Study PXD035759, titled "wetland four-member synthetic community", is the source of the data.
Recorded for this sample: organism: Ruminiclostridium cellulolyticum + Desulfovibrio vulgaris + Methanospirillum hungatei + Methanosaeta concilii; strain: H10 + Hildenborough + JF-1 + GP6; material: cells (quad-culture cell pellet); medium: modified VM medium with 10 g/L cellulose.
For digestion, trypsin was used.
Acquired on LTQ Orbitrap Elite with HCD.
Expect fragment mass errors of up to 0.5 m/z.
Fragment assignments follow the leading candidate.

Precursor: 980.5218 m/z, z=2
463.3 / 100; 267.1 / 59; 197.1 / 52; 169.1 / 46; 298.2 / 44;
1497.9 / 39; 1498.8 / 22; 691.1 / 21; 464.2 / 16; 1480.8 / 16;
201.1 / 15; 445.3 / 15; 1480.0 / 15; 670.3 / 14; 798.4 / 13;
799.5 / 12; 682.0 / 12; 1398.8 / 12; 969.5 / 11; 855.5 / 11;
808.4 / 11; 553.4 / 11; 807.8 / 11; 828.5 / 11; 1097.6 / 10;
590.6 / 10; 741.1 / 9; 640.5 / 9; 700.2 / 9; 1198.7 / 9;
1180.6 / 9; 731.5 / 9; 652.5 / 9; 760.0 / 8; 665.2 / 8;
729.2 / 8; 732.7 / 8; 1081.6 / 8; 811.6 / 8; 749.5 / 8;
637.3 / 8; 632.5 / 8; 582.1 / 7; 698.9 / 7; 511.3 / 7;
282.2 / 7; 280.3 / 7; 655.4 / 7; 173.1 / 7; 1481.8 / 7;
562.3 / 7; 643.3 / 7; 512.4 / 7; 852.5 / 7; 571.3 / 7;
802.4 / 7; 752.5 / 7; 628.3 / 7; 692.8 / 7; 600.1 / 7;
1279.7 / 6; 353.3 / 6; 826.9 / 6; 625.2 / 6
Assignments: [(267.1, "y2 +TF"), (463.3, "y4 +PV"), (562.3, "y5 +V"), (802.4, "y16++"), (201.1, "b2 +VT"), (643.3, "b7"), (828.5, "b9 +GK"), (1097.6, "b12 +PGD"), (1198.7, "b13 +T"), (1398.8, "b15 +VT"), (1497.9, "b16 +V"), (749.5, "b16++"), (445.3, "y4-H2O"), (282.2, "b3-H2O"), (511.3, "b6-H2O"), (625.2, "b7-H2O"), (811.6, "b9-NH3"), (1180.6, "b13-H2O"), (1279.7, "b14-H2O"), (1480.8, "b16-NH3"), (173.1, "a2"), (464.2, "y4 isotope"), (1481.8, "b16-NH3 isotope"), (1498.8, "b16 isotope")]
Top candidate: VTVGTANGKPGDTVTVPVTF (confidence 0.99)
Chemical formula: C87H142N22O29; Calculated monoisotopic mass: 1959.0313 Da; Precursor error: -1.2 ppm; Intensity explained: 46%; Cleavages seen: 9 of 19; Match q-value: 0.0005; Termini: one end was not made by the enzyme